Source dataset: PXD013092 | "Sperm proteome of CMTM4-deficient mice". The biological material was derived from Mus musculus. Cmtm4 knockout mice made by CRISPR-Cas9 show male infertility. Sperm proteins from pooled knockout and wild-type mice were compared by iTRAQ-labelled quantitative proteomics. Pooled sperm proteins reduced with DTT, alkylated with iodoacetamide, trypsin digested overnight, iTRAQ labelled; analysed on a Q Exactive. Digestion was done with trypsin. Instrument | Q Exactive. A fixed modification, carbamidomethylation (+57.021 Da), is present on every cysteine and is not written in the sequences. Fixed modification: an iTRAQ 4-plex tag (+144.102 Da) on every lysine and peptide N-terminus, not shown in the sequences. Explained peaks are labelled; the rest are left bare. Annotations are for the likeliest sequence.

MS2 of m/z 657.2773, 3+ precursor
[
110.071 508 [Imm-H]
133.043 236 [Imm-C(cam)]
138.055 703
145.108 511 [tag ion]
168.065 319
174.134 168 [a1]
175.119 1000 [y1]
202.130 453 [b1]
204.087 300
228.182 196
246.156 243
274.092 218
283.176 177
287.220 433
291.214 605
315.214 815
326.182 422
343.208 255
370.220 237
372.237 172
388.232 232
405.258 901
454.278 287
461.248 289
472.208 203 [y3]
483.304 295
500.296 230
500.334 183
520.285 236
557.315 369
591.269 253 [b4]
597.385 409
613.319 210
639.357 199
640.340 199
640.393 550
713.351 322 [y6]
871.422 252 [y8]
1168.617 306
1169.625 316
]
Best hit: GCTQSCTCSAGAIHCR (probable)
Error: -2.2 ppm
Bond coverage: 6 of 15
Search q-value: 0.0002
Precursor neutral mass: 1968.810 Da